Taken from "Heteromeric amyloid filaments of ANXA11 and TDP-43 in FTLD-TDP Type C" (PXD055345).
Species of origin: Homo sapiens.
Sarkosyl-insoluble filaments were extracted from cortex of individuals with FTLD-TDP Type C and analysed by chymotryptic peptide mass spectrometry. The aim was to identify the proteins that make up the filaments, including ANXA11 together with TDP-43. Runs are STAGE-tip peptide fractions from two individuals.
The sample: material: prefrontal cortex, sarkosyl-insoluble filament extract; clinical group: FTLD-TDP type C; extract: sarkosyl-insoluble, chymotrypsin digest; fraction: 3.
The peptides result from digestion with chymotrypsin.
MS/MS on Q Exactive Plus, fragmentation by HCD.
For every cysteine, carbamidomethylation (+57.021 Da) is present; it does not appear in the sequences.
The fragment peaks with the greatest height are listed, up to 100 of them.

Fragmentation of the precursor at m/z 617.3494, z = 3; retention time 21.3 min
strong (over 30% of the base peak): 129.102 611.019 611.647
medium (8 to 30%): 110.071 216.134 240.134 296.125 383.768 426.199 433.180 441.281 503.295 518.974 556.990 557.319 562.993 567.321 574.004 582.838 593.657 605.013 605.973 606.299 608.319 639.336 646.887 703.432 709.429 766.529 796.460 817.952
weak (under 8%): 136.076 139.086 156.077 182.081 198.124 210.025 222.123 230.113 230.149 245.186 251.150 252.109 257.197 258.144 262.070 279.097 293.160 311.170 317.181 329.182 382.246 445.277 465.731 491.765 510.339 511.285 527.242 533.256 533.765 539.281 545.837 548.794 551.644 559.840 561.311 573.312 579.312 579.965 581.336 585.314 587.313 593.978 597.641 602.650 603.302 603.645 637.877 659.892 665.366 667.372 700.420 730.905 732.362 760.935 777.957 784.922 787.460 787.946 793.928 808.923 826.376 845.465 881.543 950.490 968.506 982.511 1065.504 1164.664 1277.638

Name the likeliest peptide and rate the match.
SKTKKPPTHITVVHNY [99%]

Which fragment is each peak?
110.071: immonium H; 136.076: immonium Y; 182.081: y1; 198.124: b2-18; 216.134: b2; 279.097: y2-17; 296.125: y2; 317.181: b3; 433.180: y3; 445.277: b4; 491.765: y8^2+; 503.295: b9^2+; 533.765: y9-17^2+; 559.840: b10^2+; 639.336: y11^2+; 659.892: b12^2+; 700.420: b13-18^2+; 709.429: b13^2+; 732.362: y6; 777.957: b14^2+; 817.952: y14^2+; 982.511: y8

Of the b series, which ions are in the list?
b2, b3, b4, b9, b10, b12, b13 and b14.

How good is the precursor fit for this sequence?
A theoretical m/z of 617.3476 puts the error at +2.9 ppm.